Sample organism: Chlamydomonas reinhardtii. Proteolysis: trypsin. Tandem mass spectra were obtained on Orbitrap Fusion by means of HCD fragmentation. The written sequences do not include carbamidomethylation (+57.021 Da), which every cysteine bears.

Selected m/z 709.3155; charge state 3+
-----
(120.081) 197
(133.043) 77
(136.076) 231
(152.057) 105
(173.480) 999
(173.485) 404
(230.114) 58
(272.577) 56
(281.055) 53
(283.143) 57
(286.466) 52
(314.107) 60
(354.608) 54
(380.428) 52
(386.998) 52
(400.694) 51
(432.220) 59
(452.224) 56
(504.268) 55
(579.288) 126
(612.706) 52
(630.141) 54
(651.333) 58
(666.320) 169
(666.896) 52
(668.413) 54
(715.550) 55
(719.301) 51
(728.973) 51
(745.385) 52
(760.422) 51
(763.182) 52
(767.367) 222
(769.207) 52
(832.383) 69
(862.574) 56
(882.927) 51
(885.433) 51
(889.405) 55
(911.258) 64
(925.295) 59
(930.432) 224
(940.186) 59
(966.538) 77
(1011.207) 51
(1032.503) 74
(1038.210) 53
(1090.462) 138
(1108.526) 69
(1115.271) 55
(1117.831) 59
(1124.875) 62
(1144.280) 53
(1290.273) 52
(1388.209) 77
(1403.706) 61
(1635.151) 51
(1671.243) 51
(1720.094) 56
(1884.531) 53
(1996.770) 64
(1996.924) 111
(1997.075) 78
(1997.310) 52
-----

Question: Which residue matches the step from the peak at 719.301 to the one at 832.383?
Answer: A gap of 113.082 fits leucine or isoleucine (L/I), residue mass 113.084.

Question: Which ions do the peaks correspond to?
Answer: 432.220 = y3, 579.288 = y4, 666.320 = y5, 767.367 = y6, 930.432 = y7, 1090.462 = y8, 719.301 = b6, 832.383 = b7, 889.405 = b8, 120.081 = Imm-F, 133.043 = Imm-C(cam), 136.076 = Imm-Y

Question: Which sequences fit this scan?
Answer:
1. TENNPYLGFCYTSFQER: almost certain, 99%